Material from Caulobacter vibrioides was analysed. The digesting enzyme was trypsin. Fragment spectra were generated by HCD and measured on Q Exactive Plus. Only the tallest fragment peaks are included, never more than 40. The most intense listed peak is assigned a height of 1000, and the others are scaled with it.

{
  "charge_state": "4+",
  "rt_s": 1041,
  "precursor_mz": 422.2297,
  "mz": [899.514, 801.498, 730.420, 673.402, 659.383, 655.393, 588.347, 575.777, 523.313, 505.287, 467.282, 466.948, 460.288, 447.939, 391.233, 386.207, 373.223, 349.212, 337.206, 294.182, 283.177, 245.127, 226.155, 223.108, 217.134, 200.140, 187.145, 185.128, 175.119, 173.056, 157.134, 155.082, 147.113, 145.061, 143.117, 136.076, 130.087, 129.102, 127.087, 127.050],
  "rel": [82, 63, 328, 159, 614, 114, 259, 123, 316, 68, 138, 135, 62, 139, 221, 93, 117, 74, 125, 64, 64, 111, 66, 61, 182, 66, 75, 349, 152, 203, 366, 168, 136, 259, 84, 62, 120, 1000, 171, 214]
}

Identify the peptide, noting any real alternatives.
DGDGPAKPFKGPKPFK, 0.99

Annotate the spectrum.
y1 147.113; y2 294.182; y3 391.233; y6 673.402; y6 2+ 337.206; y7 801.498; y9 2+ 523.313; y9 3+ 349.212; y12 3+ 447.939; y13 3+ 466.948; y14 3+ 505.287; b2 173.056; y1-H2O 129.102; y1-NH3 130.087; y3-H2O 373.223; b12-NH3 2+ 575.777; a2 145.061; int KGP 283.177; int PFKGPK 655.393; y13 3+ isotope 467.282

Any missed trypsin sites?
The enzyme failed to cut after K10, giving a count of 1.

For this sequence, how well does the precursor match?
The calculated m/z equals 422.2307; accordingly, the error equals -2.4 ppm.

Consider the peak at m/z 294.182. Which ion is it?
The ion y2 gives the peak at m/z 294.182; it corresponds to the last 2 residues (FK), charge 1+.